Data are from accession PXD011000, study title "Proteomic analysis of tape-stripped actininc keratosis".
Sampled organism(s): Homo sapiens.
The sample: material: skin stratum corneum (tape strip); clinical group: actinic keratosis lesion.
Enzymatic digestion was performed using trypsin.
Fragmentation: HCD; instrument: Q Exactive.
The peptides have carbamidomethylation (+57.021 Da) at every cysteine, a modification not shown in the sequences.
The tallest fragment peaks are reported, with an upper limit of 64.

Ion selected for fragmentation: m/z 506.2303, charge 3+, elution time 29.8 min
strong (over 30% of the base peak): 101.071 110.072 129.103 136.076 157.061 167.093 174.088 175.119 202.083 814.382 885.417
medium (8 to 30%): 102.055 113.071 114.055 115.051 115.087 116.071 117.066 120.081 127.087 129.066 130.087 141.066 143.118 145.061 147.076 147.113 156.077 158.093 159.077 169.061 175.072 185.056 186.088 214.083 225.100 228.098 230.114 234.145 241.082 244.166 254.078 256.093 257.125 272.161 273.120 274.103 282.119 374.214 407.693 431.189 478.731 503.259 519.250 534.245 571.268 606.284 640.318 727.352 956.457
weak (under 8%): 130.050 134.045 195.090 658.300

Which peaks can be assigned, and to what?
101.071  Imm-Q
102.055  Imm-E
110.072  Imm-H
117.066  int SG-CO
141.066  int AS-H2O
145.061  int SG
147.076  int SS-CO
157.061  int SS-H2O
158.093  y1-NH3
159.077  int AS
174.088  a2
175.072  int SS
175.119  y1
185.056  b2-NH3
186.088  int GQ
202.083  b2
225.100  int SH
230.114  int AAS
257.125  int GQA
273.120  int SGQ
374.214  y3
407.693  y7²⁺
478.731  y9²⁺
503.259  y4
534.245  y10-NH3²⁺
571.268  y11²⁺
640.318  y5
658.300  y13²⁺
727.352  y6
814.382  y7
885.417  y8
956.457  y9

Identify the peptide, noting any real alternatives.
NSSSGQAASSHEQAR (99%)

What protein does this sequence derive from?
Filaggrin (FLG, P20930), residues 687 to 701.

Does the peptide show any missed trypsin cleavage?
No.

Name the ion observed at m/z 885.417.
The ion y8 gives the peak at m/z 885.417; it corresponds to the last 8 residues (ASSHEQAR), charge 1+.

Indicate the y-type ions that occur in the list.
y1, y3, y4, y5, y6, y7, y8, y9, y11 and y13.